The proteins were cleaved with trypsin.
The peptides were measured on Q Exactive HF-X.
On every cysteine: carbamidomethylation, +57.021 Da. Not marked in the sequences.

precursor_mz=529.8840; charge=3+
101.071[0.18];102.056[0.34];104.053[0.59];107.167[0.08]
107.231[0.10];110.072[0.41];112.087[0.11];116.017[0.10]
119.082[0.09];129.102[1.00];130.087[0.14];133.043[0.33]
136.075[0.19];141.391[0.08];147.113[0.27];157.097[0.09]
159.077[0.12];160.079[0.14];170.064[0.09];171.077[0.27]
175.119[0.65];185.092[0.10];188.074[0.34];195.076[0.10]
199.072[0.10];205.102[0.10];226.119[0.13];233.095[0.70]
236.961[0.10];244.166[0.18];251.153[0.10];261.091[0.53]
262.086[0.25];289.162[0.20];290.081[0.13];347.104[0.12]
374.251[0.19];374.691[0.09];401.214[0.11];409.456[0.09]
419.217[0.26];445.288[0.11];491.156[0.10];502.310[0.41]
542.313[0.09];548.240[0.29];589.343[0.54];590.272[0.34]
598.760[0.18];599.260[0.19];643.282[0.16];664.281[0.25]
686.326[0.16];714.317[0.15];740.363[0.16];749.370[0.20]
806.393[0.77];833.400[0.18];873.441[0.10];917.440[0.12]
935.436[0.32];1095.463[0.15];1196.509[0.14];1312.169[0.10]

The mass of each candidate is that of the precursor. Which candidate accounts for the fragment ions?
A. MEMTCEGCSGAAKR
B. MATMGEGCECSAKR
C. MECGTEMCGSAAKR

A
Ion matches (b and y): 14 for A, 2 for B and 7 for C.

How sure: secure, 99%
Assigned peaks: y8 (806.393), a2 (233.095), y1 (175.119), immonium M (104.053), y6 (589.343), b2 (261.091), y5 (502.310), immonium E (102.056), immonium C(cam) (133.043), y9 (935.436), y10^2+ (548.240), y12^2+ (664.281), int TC (262.086), y7 (749.370), y3 (374.251), y11^2+ isotope (599.260), y11^2+ (598.760), y10 (1095.463), y11 (1196.509), int CE (290.081), int CEG (347.104), immonium R-17 (112.087), y4 (445.288)